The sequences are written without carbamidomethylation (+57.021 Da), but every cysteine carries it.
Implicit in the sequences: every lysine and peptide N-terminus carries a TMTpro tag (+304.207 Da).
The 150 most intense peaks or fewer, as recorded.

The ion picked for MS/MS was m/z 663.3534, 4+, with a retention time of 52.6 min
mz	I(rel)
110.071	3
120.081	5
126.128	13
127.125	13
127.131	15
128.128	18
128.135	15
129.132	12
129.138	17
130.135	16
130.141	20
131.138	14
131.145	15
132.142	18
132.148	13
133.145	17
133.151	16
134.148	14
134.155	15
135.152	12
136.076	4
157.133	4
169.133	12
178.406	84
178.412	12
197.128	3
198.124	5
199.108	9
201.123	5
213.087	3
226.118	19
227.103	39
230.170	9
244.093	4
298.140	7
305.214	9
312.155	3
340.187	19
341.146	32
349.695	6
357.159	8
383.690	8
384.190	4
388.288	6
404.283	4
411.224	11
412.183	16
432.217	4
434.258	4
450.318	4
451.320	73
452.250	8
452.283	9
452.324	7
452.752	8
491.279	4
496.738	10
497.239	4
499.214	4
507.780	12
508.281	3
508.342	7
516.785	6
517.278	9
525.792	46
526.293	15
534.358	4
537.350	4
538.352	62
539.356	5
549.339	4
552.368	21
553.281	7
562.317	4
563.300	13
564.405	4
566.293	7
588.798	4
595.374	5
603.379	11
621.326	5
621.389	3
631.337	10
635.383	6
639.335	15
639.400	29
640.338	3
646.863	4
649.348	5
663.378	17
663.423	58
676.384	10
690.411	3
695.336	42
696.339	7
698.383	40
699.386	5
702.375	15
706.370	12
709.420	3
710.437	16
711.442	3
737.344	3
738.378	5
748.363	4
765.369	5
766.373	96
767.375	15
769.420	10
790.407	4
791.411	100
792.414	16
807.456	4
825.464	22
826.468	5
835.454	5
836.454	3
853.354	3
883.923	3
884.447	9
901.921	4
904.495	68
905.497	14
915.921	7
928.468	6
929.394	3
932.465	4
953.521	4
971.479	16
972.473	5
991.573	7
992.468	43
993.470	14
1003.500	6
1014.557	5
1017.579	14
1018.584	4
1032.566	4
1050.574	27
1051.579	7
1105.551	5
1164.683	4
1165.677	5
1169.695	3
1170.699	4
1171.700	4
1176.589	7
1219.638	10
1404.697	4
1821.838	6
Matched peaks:
451.320,y1
552.368,y2
639.400,y3
710.437,y4
825.464,y5
953.521,y6
1050.574,y7
525.792,y7++
452.250,b1
566.293,b3
695.336,b4
766.373,b5
992.468,b7
1105.551,b8
1176.589,b9
1404.697,b11
534.358,y2-H2O
621.389,y3-H2O
807.456,y5-H2O
1032.566,y7-H2O
516.785,y7-H2O++
517.278,y7-NH3++
631.337,b4-CH4SO
702.375,b5-CH4SO
748.363,b5-H2O
928.468,b7-CH4SO
738.378,a5
244.093,GGE internal
298.140,EAP internal
312.155,DPV internal
340.187,PEL internal
341.146,PQD internal
411.224,APEL internal
412.183,PQDA internal
499.214,PQDAS internal
639.335,PELALD internal
305.214,cleaved tag
126.128,tag reporter
127.125,tag reporter
127.131,tag reporter
128.128,tag reporter
128.135,tag reporter
129.132,tag reporter
129.138,tag reporter
130.135,tag reporter
130.141,tag reporter
131.138,tag reporter
131.145,tag reporter
132.142,tag reporter
132.148,tag reporter
133.145,tag reporter
133.151,tag reporter
134.148,tag reporter
134.155,tag reporter
135.152,tag reporter
452.324,y1 isotope
526.293,y7++ isotope
640.338,PELALD internal isotope
696.339,b4 isotope
711.442,y4 isotope
767.375,b5 isotope
826.468,y5 isotope
993.470,b7 isotope
1051.579,y7 isotope
Likeliest peptide: M(ox)GGEAPELALDPVPQDASTK
Conf.: 0.99
Modified residues: oxidation on M1
Molecular formula: C102[13C]14H190N24[15N]4O39S
Monoisotopic mass: 2649.3817 Da
Mass error: +1.1 ppm
Explained intensity: 51%
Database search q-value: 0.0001

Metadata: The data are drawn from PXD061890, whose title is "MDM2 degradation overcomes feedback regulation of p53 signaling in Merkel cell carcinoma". Species: Homo sapiens. Digestion of the proteins employed trypsin. The measurements used Orbitrap Fusion Lumos as the mass spectrometer and HCD for fragmentation.